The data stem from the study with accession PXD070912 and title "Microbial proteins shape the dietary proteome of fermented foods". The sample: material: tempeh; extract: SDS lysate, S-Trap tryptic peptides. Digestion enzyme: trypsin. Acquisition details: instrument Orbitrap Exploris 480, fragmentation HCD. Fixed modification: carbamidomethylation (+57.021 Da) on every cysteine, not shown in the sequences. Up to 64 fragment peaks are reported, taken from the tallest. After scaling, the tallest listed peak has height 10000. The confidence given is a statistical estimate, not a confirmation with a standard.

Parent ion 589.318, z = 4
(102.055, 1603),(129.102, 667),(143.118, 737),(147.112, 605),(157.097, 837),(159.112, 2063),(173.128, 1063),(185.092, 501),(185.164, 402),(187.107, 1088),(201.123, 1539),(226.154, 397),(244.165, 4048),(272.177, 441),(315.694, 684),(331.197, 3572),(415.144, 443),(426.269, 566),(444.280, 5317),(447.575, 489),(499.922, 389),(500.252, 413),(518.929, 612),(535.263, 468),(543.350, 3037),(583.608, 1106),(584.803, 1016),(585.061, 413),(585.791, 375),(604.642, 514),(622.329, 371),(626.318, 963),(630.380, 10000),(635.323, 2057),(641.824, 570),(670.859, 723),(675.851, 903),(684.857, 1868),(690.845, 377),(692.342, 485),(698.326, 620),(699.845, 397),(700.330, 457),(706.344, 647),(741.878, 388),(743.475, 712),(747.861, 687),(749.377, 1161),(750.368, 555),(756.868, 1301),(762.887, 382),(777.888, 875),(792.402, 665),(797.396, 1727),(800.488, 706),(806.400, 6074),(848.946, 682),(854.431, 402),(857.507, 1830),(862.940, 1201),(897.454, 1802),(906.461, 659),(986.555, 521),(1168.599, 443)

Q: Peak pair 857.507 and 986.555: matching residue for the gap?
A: A residue mass of 129.043, that of glutamate (E), matches the observed gap of 129.048.

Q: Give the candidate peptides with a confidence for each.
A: SPDDERKQIVTVEGGLSVISPK 99%

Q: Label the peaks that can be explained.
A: immonium E = 102.055; y1-H2O = 129.102; y1 = 147.112; a2 = 157.097; int. SV-CO = 159.112; int. VT-CO = 173.128; b2 = 185.092; int. SV = 187.107; int. VT = 201.123; y2-H2O = 226.154; y2 = 244.165; y5++ = 272.177; y6++ = 315.694; y3 = 331.197; b4 = 415.144; y4-H2O = 426.269; y4 = 444.280; b13+++ = 499.922; b13+++ isotope = 500.252; b14+++ = 518.929; b9++ = 535.263; y5 = 543.350; b10++ = 584.803; precursor-NH3++++ = 585.061; b17+++ = 604.642; b11-H2O++ = 626.318; y6 = 630.380; b11++ = 635.323; b12-H2O++ = 675.851; b12++ = 684.857; b13++ = 749.377; b14++ = 777.888; b15-H2O++ = 797.396; y8 = 800.488; b15++ = 806.400; b16-NH3++ = 854.431; y9 = 857.507; b16++ = 862.940; b17-H2O++ = 897.454; b17++ = 906.461; y10 = 986.555; b10 = 1168.599

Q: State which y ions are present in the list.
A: y1, y2, y3, y4, y5, y6, y8, y9 and y10.

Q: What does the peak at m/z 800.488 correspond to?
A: The ion y8 gives the peak at m/z 800.488; it corresponds to the last 8 residues (GLSVISPK), charge 1+.